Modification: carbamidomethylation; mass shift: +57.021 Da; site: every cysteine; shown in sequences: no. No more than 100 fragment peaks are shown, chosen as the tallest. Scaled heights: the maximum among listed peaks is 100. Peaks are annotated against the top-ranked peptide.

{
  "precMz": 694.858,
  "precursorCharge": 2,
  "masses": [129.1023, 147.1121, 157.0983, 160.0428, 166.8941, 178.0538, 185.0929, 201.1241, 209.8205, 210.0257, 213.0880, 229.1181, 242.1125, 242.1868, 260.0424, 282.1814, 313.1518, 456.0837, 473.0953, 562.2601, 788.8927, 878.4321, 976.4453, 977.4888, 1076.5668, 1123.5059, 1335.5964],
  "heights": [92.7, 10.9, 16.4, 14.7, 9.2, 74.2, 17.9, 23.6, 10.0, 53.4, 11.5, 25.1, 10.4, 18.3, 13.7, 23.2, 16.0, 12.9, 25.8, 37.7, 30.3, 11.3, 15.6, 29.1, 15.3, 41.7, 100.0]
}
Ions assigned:
- 129.1023: y1-H2O+
- 147.1121: y1+
- 157.0983: a2+
- 185.0929: b2+
- 242.1125: b3+
- 313.1518: b4+
- 878.4321: y7+
- 977.4888: y8+
- 1076.5668: y9+
Peptide call: PSGAVVTLECVEK - 99%
Mods: only the fixed ones
Chemical formula: C59H101N15O21S
Protein's organism: Homo sapiens
Neutral mass: 1387.701 Da

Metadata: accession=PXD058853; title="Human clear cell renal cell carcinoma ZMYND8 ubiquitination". The sample derives from Homo sapiens. Sample details: strain: HEK293T; material: cell lysate immunoprecipitate; genotype: overexpression of tagged ZMYND8, ubiquitin and SPOP. Protease: trypsin. Instrument used: LTQ Orbitrap Elite. Processing: isotope clusters collapsed and converted to charge 1; other peaks left as measured.